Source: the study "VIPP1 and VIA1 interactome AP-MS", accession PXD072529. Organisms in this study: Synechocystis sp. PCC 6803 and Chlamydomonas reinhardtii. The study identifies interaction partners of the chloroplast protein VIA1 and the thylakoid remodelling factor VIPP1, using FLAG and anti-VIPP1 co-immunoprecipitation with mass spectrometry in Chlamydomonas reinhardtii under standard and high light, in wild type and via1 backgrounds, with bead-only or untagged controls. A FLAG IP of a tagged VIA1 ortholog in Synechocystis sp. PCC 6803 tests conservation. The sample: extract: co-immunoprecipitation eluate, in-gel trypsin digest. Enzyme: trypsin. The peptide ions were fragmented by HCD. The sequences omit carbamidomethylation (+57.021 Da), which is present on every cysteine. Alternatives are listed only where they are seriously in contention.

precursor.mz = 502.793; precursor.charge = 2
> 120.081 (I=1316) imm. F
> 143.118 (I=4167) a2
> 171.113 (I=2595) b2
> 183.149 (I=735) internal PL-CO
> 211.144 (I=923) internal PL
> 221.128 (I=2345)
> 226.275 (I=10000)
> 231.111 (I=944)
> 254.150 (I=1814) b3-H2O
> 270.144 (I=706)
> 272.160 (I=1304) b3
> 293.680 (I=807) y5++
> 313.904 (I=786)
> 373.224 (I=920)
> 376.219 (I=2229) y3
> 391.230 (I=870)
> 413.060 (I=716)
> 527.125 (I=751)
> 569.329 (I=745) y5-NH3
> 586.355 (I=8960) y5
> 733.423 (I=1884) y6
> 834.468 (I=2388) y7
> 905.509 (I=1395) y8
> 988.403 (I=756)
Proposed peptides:
1) VATFPLTQK, probability 99%
Modified residues: none; Calculated mass: 1003.5702 Da; Share of listed intensity explained: 62%; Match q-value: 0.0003; Protein: Inner membrane ALBINO3-like protein 2, chloroplastic (ALB3.2, Q8LKI3); Protein positions: 114-122